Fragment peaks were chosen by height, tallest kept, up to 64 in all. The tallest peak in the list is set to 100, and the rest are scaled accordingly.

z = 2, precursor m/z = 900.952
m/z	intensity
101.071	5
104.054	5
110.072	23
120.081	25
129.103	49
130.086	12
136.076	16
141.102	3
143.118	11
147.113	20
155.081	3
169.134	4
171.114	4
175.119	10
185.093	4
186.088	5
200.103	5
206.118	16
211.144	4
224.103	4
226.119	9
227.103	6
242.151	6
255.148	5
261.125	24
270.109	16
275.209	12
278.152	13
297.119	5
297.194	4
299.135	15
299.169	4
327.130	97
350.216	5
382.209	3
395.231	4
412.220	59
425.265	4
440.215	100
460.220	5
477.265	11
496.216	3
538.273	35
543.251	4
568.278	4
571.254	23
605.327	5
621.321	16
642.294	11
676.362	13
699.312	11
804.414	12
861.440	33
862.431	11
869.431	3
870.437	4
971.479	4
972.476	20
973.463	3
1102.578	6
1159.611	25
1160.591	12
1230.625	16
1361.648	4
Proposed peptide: (-17.03)-QSAGLMAGLQGGAAQSDKK
ID confidence: very strong, 99%
Modifications: cyclisation to pyroglutamate on the N-terminus
Elemental formula: C74H125N23O27S
Theoretical neutral mass: 1799.8836 Da
Explained intensity: 67%
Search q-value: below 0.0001
From protein: Inorganic phosphate transporter (NCU08743, Q7SCF2)
Location: 157-175
Residues whose order the peaks leave open: Q1-A3, L9-Q10, G12-A13, S16-D17
Peak identities:
101.071  Q immonium
104.054  M immonium
129.103  y1-H2O
130.086  y1-NH3
143.118  internal GL-CO
147.113  y1
171.114  internal GL
186.088  internal QG
200.103  internal AQ
242.151  internal LQ
270.109  b3
275.209  y2
299.135  a4
299.169  internal GLQ
327.130  b4
412.220  a5
440.215  b5
477.265  y4
571.254  b6
605.327  y5
642.294  b7
676.362  y6
699.312  b8
804.414  y8
861.440  y9
971.479  y10-H2O
972.476  y10-NH3
1102.578  y11
1159.611  y12
1230.625  y13

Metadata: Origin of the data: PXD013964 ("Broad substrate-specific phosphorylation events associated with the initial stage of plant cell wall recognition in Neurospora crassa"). The sample material stems from Neurospora crassa. Sample details: strain: FGSC 2489; genotype: wild type; medium: Vogel's salts, pre-grown on 2% sucrose; treatment: D-galacturonic acid + L-rhamnose; dose: 1 mM each; time: 2 minute. Proteolytic enzyme: trypsin. Acquired on Q Exactive.